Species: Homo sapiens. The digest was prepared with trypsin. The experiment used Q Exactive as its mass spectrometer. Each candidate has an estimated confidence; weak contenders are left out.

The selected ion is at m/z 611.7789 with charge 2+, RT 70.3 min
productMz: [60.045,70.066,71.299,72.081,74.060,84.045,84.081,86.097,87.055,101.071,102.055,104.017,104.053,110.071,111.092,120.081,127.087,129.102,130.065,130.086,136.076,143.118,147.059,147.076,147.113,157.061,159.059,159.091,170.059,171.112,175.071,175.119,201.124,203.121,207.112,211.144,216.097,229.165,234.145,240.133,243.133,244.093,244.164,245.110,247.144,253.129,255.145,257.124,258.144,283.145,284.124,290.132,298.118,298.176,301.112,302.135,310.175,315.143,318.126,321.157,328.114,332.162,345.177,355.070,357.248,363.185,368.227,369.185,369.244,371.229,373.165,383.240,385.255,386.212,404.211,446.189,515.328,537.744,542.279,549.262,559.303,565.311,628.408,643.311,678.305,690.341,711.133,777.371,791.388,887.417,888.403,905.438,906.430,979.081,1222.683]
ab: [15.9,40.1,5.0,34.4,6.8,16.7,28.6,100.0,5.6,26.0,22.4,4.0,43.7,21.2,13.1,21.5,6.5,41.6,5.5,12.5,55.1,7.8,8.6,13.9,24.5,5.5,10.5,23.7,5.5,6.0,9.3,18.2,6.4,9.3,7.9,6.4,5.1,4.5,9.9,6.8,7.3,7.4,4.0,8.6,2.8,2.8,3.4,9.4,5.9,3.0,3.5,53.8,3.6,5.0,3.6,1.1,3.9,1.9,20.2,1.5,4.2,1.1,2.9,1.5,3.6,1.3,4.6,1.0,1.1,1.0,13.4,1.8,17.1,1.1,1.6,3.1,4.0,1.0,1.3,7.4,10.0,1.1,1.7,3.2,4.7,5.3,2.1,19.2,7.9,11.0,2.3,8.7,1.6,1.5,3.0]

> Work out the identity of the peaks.
60.05 = imm(S), 70.07 = imm(P), 84.05 = imm(Q-NH3), 86.10 = imm(L/I), 101.07 = imm(Q), 104.05 = imm(M), 159.09 = imm(W), 175.12 = y1, 290.13 = a2, 318.13 = b2, 368.23 = y3-NH3, 385.26 = y3, 446.19 = b3, 537.74 = y8-NH3^2+, 542.28 = y4-NH3, 559.30 = y4, 690.34 = y5, 777.37 = y6, 887.42 = y7-H2O, 888.40 = y7-NH3, 905.44 = y7

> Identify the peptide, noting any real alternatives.
MWQSMC[Propionamide]PLR
Reliability: near certain
Alternative assignments: nothing close

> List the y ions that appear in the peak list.
y1, y3, y4, y5, y6 and y7.

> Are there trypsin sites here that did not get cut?
Zero missed sites.

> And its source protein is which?
U5 small nuclear ribonucleoprotein 200 kDa helicase (SNRNP200, O75643), residues 1122 to 1130.